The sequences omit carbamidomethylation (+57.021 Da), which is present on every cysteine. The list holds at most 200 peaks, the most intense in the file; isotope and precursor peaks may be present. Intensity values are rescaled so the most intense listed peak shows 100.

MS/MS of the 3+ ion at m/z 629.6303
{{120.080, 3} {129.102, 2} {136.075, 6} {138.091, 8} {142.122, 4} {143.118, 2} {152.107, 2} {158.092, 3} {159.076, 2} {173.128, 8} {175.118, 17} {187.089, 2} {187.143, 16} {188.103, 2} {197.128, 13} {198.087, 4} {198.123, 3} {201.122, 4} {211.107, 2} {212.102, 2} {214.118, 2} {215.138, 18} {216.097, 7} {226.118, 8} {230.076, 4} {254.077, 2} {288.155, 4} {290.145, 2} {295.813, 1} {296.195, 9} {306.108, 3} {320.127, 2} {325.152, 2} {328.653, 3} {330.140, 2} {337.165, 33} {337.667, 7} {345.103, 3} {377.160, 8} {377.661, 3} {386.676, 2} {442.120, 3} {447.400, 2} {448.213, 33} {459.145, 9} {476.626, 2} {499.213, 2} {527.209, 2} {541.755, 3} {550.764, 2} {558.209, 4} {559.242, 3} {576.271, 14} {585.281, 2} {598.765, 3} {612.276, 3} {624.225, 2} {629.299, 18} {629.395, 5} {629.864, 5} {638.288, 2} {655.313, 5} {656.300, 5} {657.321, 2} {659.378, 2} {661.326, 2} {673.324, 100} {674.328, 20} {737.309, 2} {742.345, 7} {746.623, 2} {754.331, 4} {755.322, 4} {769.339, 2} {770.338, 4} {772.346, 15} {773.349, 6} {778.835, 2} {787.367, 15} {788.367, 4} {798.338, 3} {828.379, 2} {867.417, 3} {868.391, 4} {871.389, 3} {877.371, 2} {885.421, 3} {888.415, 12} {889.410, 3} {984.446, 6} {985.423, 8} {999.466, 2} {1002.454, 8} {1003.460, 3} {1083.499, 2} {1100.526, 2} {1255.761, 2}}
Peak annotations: y1 +R at 175.118, y2 +D at 290.145, y4 +GT at 448.213, y5 +Q at 576.271, y6 +P at 673.324, y6(2+) at 337.165, y7 +N at 787.367, y8 +T at 888.415, y9 +N at 1002.454, b2 +IT at 215.138, b6 at 657.321, b7 +D at 772.346, b8 +L at 885.421, b9 +N at 999.466, b10 +T at 1100.526, y1-NH3 at 158.092, y4-NH3(2+) at 216.097, y5-NH3 at 559.242, y6-H2O at 655.313, y6-NH3 at 656.300, y6-NH3(2+) at 328.653, y7-NH3 at 770.338, y8-NH3 at 871.389, y9-H2O at 984.446, y9-NH3 at 985.423, y14-NH3(2+) at 778.835, b2-H2O at 197.128, b3-H2O at 296.195, b7-H2O at 754.331, b7-NH3 at 755.322, b8-H2O at 867.417, b10-NH3 at 1083.499, a2 at 187.143, GT internal at 159.076, TV-CO internal at 173.128, PQ-CO internal at 198.123, TV internal at 201.122, NP internal at 212.102, VN internal at 214.118, PQ internal at 226.118, ND internal at 230.076, NTN internal at 330.140, DND internal at 345.103, NDND internal at 459.145, PQGTD internal at 499.213, y6(2+) isotope at 337.667, y6 isotope at 674.328, b7 isotope at 773.349, y7 isotope at 788.367, y9 isotope at 1003.460
Potential peptides:
1) ITVNDNDLNTNPQGTDR (99%)
Mods: none; Mass error: -4.0 ppm; Intensity explained: 75%; Bond coverage: 11 of 16; Organism: Nitrososphaera viennensis; Precursor neutral mass: 1885.869 Da

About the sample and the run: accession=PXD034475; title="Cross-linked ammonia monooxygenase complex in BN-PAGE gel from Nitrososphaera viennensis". The sample comes from Nitrososphaera viennensis EN76. Experimental condition: strain: EN76; material: membrane protein complex (ammonia monooxygenase band); treatment: DSSO cross-linking; medium: freshwater medium with ammonium chloride and pyruvate, continuous culture; extract: DDM membrane extract, BN-PAGE band 7. Proteins were subjected to digestion with trypsin. Measured on Q Exactive HF (HCD).